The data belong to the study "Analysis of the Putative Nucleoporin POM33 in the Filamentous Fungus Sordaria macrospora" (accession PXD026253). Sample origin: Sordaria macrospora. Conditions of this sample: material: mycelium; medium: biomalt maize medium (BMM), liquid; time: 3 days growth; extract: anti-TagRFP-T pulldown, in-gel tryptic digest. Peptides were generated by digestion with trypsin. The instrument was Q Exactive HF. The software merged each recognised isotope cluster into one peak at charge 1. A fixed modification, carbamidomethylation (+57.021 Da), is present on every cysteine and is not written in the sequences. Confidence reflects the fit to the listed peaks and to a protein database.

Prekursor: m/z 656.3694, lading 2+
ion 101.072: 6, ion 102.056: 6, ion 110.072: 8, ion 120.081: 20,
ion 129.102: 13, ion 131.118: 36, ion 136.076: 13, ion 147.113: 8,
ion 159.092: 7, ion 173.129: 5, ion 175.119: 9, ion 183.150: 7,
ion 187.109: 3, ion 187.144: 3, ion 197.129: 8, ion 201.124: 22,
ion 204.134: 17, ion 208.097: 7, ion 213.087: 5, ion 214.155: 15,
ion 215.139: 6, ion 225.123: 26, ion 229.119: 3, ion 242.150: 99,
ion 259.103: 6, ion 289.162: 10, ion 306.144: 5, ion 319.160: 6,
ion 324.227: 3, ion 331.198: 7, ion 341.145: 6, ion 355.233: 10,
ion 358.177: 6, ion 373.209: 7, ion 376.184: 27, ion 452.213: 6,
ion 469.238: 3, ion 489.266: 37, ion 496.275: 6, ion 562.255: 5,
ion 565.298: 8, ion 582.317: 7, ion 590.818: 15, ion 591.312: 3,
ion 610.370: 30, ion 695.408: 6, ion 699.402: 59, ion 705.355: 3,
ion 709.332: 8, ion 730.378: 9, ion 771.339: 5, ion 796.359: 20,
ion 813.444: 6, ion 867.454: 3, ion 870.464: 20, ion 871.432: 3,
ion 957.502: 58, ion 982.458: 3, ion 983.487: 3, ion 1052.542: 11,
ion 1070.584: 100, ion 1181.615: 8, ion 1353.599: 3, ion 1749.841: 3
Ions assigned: immonium Q = 101.072; y1-H2O = 129.102; y1 = 147.113; int LS-CO = 173.129; y2-NH3 = 187.109; int LS = 201.124; y2 = 204.134; a2 = 214.155; b2-NH3 = 225.123; b2 = 242.150; int SGN = 259.103; y3 = 319.160; int PIL = 324.227; b3 = 355.233; y4-H2O = 358.177; y4 = 376.184; y5 = 489.266; int PILGD = 496.275; y12-H2O++ = 590.818; y12-NH3++ = 591.312; y7 = 699.402; y8 = 813.444; y9 = 870.464; y10 = 957.502; y11 = 1070.584; y12-NH3 = 1181.615
Interpretation: IQLSGNPILGDGK
Estimated confidence: 0.99
Precursor error: +3.7 ppm
Intensity explained: 65%
Cleavages seen: 10 of 12
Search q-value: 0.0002
Protein: 1,3-beta-glucan synthase (SMACR_05918, A0A8S9A113)
Measured neutral mass: 1310.724 Da
Residues the ladder does not order: I1-Q2, P7-I8